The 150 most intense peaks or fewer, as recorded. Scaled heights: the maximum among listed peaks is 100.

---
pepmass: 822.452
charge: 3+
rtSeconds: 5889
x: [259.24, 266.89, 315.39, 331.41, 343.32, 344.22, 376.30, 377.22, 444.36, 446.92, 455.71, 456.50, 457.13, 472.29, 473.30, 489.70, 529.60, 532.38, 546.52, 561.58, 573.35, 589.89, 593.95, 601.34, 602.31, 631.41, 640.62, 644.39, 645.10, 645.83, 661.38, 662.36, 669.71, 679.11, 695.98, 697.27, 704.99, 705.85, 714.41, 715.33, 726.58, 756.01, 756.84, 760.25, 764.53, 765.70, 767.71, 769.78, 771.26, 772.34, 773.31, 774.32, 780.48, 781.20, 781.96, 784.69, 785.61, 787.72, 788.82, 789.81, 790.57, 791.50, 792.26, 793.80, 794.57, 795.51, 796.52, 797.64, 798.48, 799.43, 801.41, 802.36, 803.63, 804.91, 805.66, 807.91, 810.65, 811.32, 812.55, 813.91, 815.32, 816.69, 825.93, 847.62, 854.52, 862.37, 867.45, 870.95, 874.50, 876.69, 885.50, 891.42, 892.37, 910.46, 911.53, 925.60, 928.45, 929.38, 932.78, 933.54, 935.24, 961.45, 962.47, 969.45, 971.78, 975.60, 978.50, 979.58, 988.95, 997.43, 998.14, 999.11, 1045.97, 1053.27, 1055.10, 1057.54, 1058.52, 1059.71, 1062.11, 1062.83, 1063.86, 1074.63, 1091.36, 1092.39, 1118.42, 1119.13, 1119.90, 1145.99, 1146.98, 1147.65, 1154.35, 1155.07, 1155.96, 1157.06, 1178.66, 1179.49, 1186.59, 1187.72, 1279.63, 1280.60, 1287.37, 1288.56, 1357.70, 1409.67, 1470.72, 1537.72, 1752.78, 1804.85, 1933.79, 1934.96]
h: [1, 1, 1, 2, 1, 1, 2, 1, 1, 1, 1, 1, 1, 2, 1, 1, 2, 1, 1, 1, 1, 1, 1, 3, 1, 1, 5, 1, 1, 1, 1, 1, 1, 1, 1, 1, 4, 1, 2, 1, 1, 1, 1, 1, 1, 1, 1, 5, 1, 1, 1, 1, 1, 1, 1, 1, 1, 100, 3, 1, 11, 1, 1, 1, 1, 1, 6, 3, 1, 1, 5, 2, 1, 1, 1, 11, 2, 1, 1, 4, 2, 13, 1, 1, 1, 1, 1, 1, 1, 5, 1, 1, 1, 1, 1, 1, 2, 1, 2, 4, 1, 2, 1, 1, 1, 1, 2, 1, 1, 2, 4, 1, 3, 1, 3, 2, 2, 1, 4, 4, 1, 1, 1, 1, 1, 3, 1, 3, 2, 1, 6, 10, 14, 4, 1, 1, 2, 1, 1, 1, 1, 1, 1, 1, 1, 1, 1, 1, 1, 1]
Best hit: [TMT6plex]-LEELTLEETSISTEERK[TMT6plex], probability 99%
Elemental formula: C100[13C]8H183N23[15N]2O39
Explained intensity: 50%
Backbone bonds with an ion: 13 of 16
Protein: N-alpha-acetyltransferase 25, NatB auxiliary subunit (Naa25, Q8BWZ3)
Order taken from the database: T9-I11, E15-R16
Ions assigned: y1 = 376.30 | y3^2 = 331.41 | y4 = 790.57 | y6 = 978.50 | y9^2 = 640.62 | y10^2 = 704.99 | y11^2 = 769.78 | y13^2 = 876.69 | y16^2 = 1062.11 | b2 = 472.29 | b3 = 601.34 | b4 = 714.41 | b5 = 815.32 | b7 = 1057.54 | b12^2 = 787.72 | b16^2 = 1045.97 | prec-H2O^3 = 816.69 | y1 M+1 = 377.22 | b2 M+1 = 473.30 | b3 M+1 = 602.31 | b4 M+1 = 715.33 | y4 M+1 = 791.50 | y6 M+1 = 979.58

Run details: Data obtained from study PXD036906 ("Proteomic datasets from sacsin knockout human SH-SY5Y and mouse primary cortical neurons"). Taxon: Mus musculus. Cleaved with trypsin. Peptide fragmentation: CID. Fragments were measured at unit resolution, so match them within 0.5 m/z.